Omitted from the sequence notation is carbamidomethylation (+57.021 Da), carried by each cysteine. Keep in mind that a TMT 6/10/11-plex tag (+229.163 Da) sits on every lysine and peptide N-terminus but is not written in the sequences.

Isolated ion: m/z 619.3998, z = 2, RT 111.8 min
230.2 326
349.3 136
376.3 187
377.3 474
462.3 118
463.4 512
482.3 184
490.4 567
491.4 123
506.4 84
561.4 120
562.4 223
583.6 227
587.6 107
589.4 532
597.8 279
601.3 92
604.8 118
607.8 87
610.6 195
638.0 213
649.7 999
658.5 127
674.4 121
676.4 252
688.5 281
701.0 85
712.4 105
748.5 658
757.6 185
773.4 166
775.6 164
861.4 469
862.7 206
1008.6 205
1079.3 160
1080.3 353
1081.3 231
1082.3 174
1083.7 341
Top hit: FLVSVSK (prob. 99%)
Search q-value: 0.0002
Protein match: Ubiquitin carboxyl-terminal hydrolase 19 (USP19, O94966)
Residues: 699-705
Protein's organism: Homo sapiens
Observed mass: 1236.785 Da
Peak labels: 376.3 is y1 | 463.4 is y2 | 562.4 is y3 | 649.7 is y4 | 748.5 is y5 | 377.3 is b1 | 490.4 is b2 | 589.4 is b3 | 676.4 is b4 | 775.6 is b5 | 658.5 is b4-H2O | 757.6 is b5-H2O | 349.3 is a1 | 462.3 is a2 | 561.4 is a3 | 610.6 is precursor-H2O++ | 491.4 is b2 13C

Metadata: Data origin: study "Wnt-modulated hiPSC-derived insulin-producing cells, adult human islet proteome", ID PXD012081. The sample was prepared from Homo sapiens. The sample: run type: fraction series; material: hiPSC-derived pancreatic endocrine cells and adult pancreatic islets (mixed in TMT pool); extract: basic pH reversed-phase peptide fraction. Peptides were generated by digestion with trypsin. These are CID spectra acquired on Orbitrap Fusion. Expect fragment mass errors of up to 0.5 m/z.